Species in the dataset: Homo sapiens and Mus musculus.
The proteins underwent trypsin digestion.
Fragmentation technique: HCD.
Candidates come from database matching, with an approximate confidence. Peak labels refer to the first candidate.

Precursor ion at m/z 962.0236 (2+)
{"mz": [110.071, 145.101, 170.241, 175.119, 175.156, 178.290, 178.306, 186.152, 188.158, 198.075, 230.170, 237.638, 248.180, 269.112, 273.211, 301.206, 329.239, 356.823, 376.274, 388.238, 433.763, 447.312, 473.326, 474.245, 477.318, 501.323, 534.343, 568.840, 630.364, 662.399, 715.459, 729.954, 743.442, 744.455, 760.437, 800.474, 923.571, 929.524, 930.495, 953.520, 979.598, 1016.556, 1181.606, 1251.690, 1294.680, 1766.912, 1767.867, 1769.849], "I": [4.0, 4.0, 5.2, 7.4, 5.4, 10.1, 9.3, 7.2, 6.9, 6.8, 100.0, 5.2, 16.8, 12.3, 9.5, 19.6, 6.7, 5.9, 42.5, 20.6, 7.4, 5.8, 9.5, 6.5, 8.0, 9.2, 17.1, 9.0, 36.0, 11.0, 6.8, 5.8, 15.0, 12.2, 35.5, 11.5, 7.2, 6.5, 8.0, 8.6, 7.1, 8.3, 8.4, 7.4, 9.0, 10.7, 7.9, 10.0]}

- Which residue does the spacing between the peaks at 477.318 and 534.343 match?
  The observed gap, 57.025, agrees with the residue mass of glycine (G), 57.021.

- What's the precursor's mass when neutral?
  That works out to 1922.033 Da: (m/z − 1.00728) × 2.

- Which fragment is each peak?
  230.170: whole tag | 376.274: y1 | 630.364: b4 | 760.437: y5 | 388.238: b2 | 301.206: b1 | 534.343: y3 | 743.442: b5 | 800.474: b6 | 273.211: a1 | 473.326: a3 | 501.323: b3 | 477.318: y2

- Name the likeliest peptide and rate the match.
  [TMT6plex]-ASLEIGESFPEGTK[TMT6plex], probability 99%

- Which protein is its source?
  Unconventional myosin-IXb (Myo9b, Q9QY06, Mus musculus), residues 1174 to 1187.